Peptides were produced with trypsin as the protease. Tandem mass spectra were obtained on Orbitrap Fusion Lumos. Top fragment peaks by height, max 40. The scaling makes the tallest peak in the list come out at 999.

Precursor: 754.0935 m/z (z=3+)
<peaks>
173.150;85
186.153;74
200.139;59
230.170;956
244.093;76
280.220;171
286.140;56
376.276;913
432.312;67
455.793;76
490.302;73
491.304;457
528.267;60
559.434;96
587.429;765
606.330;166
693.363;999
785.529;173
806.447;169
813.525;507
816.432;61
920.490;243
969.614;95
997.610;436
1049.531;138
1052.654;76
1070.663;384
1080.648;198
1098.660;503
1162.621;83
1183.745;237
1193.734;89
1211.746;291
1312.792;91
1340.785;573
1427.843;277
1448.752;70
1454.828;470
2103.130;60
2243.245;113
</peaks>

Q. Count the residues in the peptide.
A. The peptide has 14 residues.

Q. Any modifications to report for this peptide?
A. Yes. Mods: a TMT 6/10/11-plex tag on the N-terminus, a TMT 6/10/11-plex tag on K1 and a TMT 6/10/11-plex tag on K14.

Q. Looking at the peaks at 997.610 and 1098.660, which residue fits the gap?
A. The match is threonine (T): gap 101.050, residue mass 101.048.

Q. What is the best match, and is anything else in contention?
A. (tmt)-K(tmt)PEPSTLENISDDK(tmt)
Confidence in the match: secure, 99%
Other contenders: none in contention

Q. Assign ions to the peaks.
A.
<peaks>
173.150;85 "?"
186.153;74 "?"
200.139;59 "?"
230.170;956 "intact tag"
244.093;76 "internal EN"
280.220;171 "?"
286.140;56 "internal PST"
376.276;913 "y1"
432.312;67 "?"
455.793;76 "b4 2+"
490.302;73 "b5-H2O 2+"
491.304;457 "y2"
528.267;60 "internal PSTLE"
559.434;96 "a1"
587.429;765 "b1"
606.330;166 "y3"
693.363;999 "y4"
785.529;173 "a3"
806.447;169 "y5"
813.525;507 "b3"
816.432;61 "?"
920.490;243 "y6"
969.614;95 "a5"
997.610;436 "b5"
1049.531;138 "y7"
1052.654;76 "?"
1070.663;384 "a6"
1080.648;198 "b6-H2O"
1098.660;503 "b6"
1162.621;83 "y8"
1183.745;237 "a7"
1193.734;89 "b7-H2O"
1211.746;291 "b7"
1312.792;91 "a8"
1340.785;573 "b8"
1427.843;277 "?"
1448.752;70 "?"
1454.828;470 "b9"
2103.130;60 "?"
2243.245;113 "?"
</peaks>

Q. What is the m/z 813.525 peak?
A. It is b3 at m/z 813.525: the first 3 residues (KPE), charge 1+.

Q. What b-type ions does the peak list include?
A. b1, b3, b4, b5, b6, b7, b8 and b9.